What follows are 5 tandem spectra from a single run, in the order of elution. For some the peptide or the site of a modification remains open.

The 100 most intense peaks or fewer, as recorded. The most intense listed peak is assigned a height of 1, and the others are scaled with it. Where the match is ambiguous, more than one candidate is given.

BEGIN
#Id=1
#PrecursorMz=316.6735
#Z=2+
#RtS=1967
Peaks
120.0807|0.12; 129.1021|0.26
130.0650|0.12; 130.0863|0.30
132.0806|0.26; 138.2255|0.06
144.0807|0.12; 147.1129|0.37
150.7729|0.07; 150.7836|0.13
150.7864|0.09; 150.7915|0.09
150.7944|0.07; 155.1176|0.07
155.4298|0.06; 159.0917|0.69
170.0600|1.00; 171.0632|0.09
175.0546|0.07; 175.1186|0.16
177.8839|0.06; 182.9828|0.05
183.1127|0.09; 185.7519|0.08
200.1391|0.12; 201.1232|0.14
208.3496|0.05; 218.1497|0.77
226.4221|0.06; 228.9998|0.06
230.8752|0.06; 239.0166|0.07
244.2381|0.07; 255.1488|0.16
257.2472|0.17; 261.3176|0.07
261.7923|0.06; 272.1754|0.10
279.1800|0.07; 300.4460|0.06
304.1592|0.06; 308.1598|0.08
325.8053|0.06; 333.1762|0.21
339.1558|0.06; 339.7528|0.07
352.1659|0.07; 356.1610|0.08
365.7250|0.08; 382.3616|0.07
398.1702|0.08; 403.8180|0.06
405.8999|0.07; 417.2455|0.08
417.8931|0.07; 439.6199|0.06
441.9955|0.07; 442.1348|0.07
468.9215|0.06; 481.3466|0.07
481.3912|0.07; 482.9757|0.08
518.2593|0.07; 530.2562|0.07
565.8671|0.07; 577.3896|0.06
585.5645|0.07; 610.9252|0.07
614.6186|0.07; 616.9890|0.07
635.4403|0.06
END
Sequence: unknown

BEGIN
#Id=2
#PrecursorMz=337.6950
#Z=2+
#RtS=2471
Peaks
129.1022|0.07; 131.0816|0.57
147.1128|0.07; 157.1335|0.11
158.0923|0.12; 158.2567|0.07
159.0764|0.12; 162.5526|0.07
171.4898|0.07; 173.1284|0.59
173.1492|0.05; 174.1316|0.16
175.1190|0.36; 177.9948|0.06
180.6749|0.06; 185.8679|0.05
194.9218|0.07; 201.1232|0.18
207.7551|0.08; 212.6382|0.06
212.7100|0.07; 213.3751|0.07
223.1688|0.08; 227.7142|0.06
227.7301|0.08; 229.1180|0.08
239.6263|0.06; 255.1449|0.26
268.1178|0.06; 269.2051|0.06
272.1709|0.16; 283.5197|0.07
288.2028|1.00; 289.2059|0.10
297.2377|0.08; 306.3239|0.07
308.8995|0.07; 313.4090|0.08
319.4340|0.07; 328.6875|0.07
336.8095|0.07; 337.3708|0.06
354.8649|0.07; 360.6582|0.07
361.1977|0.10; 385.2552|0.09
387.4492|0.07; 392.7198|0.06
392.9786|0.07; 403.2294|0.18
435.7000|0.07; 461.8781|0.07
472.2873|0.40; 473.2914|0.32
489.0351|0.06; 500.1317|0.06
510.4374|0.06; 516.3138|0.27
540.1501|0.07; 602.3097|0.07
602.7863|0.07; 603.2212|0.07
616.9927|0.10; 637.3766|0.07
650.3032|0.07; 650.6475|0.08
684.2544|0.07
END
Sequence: no confident match

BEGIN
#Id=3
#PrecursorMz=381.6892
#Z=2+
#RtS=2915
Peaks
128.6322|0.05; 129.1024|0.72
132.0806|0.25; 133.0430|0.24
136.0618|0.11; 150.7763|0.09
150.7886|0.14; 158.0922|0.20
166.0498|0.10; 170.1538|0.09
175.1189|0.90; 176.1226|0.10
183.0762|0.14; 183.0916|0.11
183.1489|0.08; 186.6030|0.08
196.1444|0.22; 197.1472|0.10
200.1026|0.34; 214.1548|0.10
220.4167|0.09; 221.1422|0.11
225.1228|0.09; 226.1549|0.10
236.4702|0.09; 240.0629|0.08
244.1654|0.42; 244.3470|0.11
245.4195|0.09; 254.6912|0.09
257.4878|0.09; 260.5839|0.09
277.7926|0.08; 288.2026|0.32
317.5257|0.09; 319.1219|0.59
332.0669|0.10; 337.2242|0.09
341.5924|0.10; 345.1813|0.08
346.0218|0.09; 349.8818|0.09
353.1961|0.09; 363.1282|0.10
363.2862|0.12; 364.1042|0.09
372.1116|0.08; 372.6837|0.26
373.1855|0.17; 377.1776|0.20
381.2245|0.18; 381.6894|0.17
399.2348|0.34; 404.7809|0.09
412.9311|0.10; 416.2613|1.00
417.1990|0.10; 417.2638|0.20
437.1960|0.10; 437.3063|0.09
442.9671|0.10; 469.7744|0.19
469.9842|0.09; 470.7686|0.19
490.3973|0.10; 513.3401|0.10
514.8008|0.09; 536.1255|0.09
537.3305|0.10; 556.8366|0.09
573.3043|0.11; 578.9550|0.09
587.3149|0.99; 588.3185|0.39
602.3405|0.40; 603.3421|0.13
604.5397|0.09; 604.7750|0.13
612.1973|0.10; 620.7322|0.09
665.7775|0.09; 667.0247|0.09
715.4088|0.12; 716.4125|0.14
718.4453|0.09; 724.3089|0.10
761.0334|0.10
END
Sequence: no confident match

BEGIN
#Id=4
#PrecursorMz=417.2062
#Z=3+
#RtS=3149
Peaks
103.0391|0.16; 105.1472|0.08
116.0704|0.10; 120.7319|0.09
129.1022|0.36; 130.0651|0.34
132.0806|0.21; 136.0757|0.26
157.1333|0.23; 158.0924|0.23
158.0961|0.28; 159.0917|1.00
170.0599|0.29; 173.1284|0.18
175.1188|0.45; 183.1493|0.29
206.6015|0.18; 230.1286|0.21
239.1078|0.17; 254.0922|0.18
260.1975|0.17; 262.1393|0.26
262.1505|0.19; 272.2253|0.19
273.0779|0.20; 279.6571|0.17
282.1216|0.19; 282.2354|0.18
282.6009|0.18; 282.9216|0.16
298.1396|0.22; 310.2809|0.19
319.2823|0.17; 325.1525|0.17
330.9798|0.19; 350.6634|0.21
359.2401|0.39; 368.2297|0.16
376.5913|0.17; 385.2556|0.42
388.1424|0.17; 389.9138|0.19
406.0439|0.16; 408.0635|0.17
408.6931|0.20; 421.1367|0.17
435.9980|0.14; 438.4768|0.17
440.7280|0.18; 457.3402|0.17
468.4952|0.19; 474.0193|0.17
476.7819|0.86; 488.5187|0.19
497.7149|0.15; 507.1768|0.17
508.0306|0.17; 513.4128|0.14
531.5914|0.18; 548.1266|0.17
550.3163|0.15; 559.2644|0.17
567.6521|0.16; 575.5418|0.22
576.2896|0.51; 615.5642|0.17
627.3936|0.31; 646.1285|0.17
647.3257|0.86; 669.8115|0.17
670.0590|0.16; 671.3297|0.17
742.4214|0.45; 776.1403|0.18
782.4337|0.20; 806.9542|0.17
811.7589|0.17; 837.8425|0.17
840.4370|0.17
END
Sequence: none found

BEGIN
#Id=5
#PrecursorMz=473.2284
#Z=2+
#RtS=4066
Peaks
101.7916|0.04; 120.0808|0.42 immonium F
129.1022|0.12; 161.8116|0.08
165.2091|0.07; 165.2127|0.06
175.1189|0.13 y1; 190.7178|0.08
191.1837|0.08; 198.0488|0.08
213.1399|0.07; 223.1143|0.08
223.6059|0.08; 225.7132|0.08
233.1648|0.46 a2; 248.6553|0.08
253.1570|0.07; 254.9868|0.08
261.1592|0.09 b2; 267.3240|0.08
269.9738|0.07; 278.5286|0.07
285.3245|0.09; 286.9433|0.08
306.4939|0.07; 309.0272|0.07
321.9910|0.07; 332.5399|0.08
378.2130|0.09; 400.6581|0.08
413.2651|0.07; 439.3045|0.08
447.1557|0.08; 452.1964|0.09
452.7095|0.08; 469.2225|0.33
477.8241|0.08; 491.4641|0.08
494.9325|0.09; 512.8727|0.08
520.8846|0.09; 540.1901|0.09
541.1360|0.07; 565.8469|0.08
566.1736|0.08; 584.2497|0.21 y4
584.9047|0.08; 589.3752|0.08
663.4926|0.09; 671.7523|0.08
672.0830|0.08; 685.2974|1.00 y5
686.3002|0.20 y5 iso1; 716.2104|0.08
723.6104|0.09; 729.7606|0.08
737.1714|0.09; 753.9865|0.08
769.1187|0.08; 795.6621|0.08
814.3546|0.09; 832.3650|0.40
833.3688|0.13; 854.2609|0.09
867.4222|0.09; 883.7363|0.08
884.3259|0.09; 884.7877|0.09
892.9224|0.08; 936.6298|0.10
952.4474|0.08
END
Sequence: FITFDM[+15.9949]R [25%]; else something unlisted [75%]

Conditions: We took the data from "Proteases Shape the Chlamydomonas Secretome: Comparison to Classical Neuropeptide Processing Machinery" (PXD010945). Sample origin: Chlamydomonas reinhardtii. Cleavage enzyme: trypsin. The instrument in this experiment was Orbitrap Fusion.